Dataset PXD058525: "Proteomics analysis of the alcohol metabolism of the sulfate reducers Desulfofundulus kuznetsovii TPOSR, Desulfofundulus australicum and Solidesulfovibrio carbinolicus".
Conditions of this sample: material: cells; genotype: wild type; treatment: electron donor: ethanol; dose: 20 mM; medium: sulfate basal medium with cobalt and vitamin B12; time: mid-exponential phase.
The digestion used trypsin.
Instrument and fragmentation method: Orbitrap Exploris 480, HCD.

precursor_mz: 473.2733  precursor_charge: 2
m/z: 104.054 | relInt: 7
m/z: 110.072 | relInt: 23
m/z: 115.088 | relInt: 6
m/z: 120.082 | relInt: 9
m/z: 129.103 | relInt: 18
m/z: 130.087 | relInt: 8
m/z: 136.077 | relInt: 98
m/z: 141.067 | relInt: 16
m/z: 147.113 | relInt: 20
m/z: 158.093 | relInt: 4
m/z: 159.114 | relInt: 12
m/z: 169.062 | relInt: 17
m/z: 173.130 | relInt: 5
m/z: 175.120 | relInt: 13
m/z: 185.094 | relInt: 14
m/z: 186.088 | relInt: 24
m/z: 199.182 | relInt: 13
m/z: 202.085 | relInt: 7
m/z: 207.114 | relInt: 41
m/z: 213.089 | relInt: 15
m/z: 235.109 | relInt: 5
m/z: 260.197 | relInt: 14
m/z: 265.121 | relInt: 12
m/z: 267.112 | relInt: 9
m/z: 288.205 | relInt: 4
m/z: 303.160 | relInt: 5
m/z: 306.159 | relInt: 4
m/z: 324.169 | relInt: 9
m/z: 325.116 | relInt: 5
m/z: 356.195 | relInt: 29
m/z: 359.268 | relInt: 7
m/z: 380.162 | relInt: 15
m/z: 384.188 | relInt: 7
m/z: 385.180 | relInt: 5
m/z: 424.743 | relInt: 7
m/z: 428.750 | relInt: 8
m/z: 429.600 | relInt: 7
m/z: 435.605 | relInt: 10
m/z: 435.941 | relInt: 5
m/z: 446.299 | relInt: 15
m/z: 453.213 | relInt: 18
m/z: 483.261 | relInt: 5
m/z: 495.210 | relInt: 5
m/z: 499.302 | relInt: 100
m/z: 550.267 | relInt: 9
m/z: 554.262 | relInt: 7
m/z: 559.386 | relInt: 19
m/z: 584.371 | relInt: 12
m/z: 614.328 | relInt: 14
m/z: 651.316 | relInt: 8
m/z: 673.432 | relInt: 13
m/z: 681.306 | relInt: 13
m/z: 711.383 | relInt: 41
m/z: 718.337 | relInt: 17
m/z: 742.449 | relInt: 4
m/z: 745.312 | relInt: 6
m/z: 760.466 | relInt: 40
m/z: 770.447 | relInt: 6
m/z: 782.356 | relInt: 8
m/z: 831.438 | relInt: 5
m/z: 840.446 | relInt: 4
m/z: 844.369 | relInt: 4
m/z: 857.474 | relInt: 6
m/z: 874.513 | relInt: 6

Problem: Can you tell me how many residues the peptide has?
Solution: It has 9 residues.

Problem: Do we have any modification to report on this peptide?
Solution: No.

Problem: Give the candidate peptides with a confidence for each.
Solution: ANSNLSVLK (confidence 0.99)

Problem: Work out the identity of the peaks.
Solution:
  760.466 y7
  186.088 b2
  147.113 y1
  559.386 y5
  129.103 y1-H2O
  169.062 b2-NH3
  446.299 y4
  260.197 y2
  673.432 y6
  130.087 y1-NH3
  428.750 y8-H2O(2+)
  359.268 y3
  857.474 y8-NH3
  874.513 y8
  158.093 a2
  742.449 y7-H2O